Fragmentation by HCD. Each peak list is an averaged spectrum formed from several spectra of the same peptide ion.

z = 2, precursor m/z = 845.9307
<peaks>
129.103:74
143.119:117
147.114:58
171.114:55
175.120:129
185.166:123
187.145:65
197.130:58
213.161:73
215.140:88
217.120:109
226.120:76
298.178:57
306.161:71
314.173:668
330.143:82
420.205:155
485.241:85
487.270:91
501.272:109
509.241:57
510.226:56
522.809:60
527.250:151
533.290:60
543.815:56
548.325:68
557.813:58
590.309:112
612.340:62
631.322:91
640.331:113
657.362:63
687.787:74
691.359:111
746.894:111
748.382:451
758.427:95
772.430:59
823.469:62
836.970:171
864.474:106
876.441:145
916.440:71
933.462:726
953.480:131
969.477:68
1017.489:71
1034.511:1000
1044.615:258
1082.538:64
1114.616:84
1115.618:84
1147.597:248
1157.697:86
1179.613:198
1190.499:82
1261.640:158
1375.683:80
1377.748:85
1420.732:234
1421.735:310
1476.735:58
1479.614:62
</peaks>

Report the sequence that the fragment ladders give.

Precursor at m/z 845.9307 and 2+, hence neutral mass 1689.847 Da.

Series: y; read from: C-terminus; start: water plus a proton (19.018):
y1 175.120: +156.102 = R
y2 306.161: +131.041 = M
y3 420.205: +114.044 = N
y4 533.290: +113.085 = L/I
y6 691.359: +158.069 = a gap that may be A + S, or G + T (this step gives no order)
y7 748.382: +57.023 = G
y8 876.441: +128.059 = Q
y9 933.462: +57.021 = G
y10 1034.511: +101.049 = T
y11 1147.597: +113.086 = L/I
y12 1261.640: +114.043 = N
y13 1375.683: +114.043 = N
y14 1476.735: +101.052 = T
MH+ - last y ion: 214.12 = a gap that may be L/I + T (this step gives no order)

Series: b; read from: N-terminus; start: a proton (1.007):
b2 215.140: +214.133 = a gap that may be L/I + T (this step gives no order)
b(n) 657.362: +442.222 = an open gap

Sequence with mass gaps: [gap 214.133]TNNLTGQG[gap 158.069]LNMR. L = Leu or Ile.

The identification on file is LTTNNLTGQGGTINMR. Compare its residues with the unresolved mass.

LT accounts for the 214.133 gap (calc. 214.132).
GT accounts for the 158.069 gap (calc. 158.069).
Peptide mass: 1689.847 Da (calculated).

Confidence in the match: firm
Peak identities: 175.120: y1, 187.145: a2, 197.130: b2-H2O, 215.140: b2, 298.178: b3-H2O, 306.161: y2, 330.143: TNN internal, 420.205: y3, 509.241: y10-NH3^2, 527.250: b5-NH3, 533.290: y4, 631.322: y12^2, 640.331: b6-NH3, 657.362: b6, 691.359: y6, 748.382: y7, 876.441: y8, 916.440: y9-NH3, 933.462: y9, 1017.489: y10-NH3, 1034.511: y10, 1147.597: y11, 1261.640: y12, 1375.683: y13, 1476.735: y14